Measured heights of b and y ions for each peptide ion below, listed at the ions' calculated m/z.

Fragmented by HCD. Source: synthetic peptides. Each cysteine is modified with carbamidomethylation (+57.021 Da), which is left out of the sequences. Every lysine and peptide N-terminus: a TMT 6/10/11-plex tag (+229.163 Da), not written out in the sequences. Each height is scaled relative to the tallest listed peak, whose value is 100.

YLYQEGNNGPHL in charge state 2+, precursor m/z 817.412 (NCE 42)
269.161 64 y2
366.214 21 y3
393.234 91 b1
423.235 17 y4
506.318 100 b2
537.278 8 y5
669.381 69 b3
708.342 7 y7
797.440 48 b4
926.482 25 b5
983.504 14 b6
1097.547 15 b7
1211.589 7 b8
1268.611 6 b9

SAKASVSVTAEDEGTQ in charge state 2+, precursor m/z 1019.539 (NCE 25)
147.076 5 y1
248.124 7 y2
305.146 4 y3
434.188 5 y4
549.215 6 y5
594.871 11 b8^2
645.395 15 b9^2
678.258 4 y6
680.914 13 b10^2
745.435 31 b11^2
749.295 4 y7
802.948 82 b12^2
816.534 6 b4
850.342 8 y8
867.470 77 b13^2
895.980 42 b14^2
903.566 5 b5
946.504 100 b15^2
1002.635 13 b6
1036.443 5 y10
1089.667 7 b7
1188.735 14 b8
1289.783 8 b9
1360.820 6 b10
1489.863 6 b11

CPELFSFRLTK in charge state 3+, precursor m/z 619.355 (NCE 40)
373.758 3 y4^2
376.276 54 y1
390.201 98 b1
447.292 6 y5^2
477.323 54 y2
487.254 6 b2
564.342 4 y7^2
590.407 53 y3
616.296 68 b3
620.884 26 y8^2
633.829 11 b8^2
685.406 5 y9^2
690.371 2 b9^2
729.380 50 b4
733.932 100 y10^2
740.895 2 b10^2
893.577 2 y5
1127.677 9 y7
1240.761 5 y8
1369.804 3 y9
1466.857 12 y10